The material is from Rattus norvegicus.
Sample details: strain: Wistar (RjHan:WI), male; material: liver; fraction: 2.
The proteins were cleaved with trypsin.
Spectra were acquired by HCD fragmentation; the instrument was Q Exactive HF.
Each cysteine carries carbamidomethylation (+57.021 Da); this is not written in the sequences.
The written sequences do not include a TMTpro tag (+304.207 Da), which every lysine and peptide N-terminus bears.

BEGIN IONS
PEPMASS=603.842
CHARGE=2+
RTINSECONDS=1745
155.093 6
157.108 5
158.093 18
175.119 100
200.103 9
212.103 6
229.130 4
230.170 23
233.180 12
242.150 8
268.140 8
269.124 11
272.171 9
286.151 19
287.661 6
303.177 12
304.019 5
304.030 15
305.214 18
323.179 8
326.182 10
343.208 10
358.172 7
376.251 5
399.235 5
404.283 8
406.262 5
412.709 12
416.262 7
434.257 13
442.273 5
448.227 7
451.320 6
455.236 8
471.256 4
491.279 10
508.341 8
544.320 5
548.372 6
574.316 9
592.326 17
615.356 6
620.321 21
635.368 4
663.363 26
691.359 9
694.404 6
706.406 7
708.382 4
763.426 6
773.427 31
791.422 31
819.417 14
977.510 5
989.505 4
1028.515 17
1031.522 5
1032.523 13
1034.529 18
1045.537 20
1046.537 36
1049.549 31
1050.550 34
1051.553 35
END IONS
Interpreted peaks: y1 175.119 | y2 303.177 | y3 416.262 | y4 544.320 | y5 615.356 | y7 773.427 | b1 434.257 | b2 491.279 | b3 592.326 | b4 663.363 | b5 791.422 | y1-H2O 157.108 | y1-NH3 158.093 | y2-NH3 286.151 | y3-NH3 399.235 | b3-H2O 574.316 | a1 406.262 | a4 635.368 | a5 763.426 | int. GTAQ 358.172 | intact tag 305.214
Candidate sequences: {"EGTAQIQR": 0.99}
Elemental formula: C44[13C]7H88N14[15N]2O17
Explained intensity: 42%
Backbone bonds with an ion: 7 of 7
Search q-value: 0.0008
Taxon: Rattus norvegicus
Cleavage: one end was not made by the enzyme